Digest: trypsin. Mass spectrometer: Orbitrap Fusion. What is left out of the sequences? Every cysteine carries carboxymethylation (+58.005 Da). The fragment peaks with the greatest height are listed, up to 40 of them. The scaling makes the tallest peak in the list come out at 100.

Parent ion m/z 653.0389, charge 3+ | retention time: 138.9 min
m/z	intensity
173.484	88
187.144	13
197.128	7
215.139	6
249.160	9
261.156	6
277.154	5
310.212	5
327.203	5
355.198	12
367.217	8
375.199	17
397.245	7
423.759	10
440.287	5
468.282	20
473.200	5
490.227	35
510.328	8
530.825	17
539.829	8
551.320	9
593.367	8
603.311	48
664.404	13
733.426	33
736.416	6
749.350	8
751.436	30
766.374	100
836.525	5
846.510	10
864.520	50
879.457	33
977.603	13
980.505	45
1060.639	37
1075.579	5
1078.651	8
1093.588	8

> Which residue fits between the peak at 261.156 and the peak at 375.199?
The gap equals 114.043 and corresponds to asparagine (N), which has a residue mass of 114.043.

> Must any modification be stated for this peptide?
Negative.

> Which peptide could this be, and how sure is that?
{"LPSGLPVSLLTLYLDNNK": "high, 99%"}

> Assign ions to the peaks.
mz,ion
187.14,LT-CO internal
197.13,PV internal
215.14,LT internal
249.16,LY-CO internal
261.16,y2
277.15,LY internal
310.21,LPV internal
327.20,a4
355.20,b4
375.20,y3
397.25,LPVS internal
440.29,a5
468.28,b5
473.20,y4-NH3
490.23,y4
510.33,PVSLL internal
551.32,PSGLPV internal
603.31,y5
664.40,b7
733.43,b8-H2O
736.42,y13-H2O^2
749.35,y6-NH3
751.44,b8
766.37,y6
836.53,a9
846.51,b9-H2O
864.52,b9
879.46,y7
977.60,b10
980.51,y8
1060.64,b11-H2O
1075.58,y9-H2O
1078.65,b11
1093.59,y9

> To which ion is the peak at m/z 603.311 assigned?
For m/z 603.311, the assignment is y5: the last 5 residues (LDNNK), charge 1+.